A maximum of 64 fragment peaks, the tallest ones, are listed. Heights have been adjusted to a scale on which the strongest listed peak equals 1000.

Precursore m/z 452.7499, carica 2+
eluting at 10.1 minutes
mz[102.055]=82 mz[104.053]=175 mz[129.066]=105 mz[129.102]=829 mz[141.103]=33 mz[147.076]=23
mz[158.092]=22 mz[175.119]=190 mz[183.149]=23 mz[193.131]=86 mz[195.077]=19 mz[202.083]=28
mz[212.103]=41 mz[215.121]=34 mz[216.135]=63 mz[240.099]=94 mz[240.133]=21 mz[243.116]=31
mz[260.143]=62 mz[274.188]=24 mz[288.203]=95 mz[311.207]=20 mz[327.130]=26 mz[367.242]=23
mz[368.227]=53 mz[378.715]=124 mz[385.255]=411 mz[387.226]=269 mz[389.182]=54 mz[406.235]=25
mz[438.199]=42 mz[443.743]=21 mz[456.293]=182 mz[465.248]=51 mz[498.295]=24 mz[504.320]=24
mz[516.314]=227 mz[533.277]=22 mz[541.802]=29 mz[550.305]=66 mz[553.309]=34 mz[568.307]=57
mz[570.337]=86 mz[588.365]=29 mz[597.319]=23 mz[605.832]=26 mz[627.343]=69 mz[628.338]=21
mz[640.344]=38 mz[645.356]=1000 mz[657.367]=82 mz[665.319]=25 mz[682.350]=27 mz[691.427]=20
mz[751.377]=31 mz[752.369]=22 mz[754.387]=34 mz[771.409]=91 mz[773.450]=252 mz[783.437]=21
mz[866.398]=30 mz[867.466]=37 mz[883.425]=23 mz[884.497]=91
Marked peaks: 102.06 = immonium E, 104.05 = immonium M, 158.09 = y1-NH3, 175.12 = y1, 243.12 = b2-NH3, 260.14 = b2, 274.19 = y2, 378.72 = y6-NH3++, 387.23 = y6++, 389.18 = b3, 443.74 = prec-H2O++, 516.31 = y4, 627.34 = y5-H2O, 645.36 = y5, 773.45 = y6
Suggested sequence: MKEEIVR
Match probability: 99%
Modified residues: none
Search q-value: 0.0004
Source protein: Phenylalanine--tRNA ligase alpha subunit (pheS, B2UP39)
Protein positions: 1-7
Species: Akkermansia muciniphila
Precursor neutral mass: 903.485 Da
Apparently also in the isolation window: EQSKLNSNAPIR (3+), giving 288.20 = y2, 385.26 = y3, 456.29 = y4, 570.34 = y5, 657.37 = y6, 771.41 = y7, 884.50 = y8

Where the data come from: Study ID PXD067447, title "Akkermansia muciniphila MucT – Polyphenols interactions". Species sampled: Akkermansia muciniphila ATCC BAA-835. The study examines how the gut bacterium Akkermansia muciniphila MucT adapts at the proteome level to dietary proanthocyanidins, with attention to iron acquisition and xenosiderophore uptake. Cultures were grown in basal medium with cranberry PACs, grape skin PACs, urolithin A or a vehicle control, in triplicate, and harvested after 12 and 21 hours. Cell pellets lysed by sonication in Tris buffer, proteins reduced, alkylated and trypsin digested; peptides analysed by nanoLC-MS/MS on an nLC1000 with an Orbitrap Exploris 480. Experimental condition: strain: MucT (ATCC BAA-835); material: cells; medium: basal medium; treatment: vehicle control; time: 21 h. The enzyme used for digestion was trypsin. MS/MS on Orbitrap Exploris 480, fragmentation by HCD.